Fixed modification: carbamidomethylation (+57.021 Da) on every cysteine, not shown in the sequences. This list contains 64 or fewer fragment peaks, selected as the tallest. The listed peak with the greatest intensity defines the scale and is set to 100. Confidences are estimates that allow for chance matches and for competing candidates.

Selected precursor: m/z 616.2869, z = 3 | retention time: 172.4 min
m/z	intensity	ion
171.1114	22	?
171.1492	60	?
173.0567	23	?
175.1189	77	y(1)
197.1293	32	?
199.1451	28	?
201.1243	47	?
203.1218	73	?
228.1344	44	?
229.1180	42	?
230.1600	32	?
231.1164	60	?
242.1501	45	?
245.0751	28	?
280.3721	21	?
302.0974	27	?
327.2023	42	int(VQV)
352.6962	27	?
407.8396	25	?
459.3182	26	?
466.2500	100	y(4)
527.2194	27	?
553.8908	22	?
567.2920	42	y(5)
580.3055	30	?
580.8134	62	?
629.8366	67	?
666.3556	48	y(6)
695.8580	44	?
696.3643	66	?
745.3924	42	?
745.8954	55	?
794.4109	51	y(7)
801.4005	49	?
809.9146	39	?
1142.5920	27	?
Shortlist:
1) TDETDGYTAVQVTFGSR, 90%
PTMs: none
Monoisotopic mass: 1845.8381 Da
Precursor mass error: +0.4 ppm
Bond coverage: 5 of 16
Measured neutral mass: 1845.839 Da

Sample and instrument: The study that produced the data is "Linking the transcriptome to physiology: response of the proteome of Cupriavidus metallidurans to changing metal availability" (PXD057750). The sample material stems from Cupriavidus metallidurans CH34. Cupriavidus metallidurans CH34 and its plasmid-free derivative AE104 were challenged with a toxic metal mix or starved of metals with EDTA and compared with untreated controls. Label-free bottom-up proteomics measured the proteome changes after 3 hours (1.5 cell duplications), in soluble and membrane fractions. Sample details: medium: Tris-buffered mineral salt medium with sodium gluconate. Digestion enzyme: trypsin. Instrument: Orbitrap Exploris 480, HCD.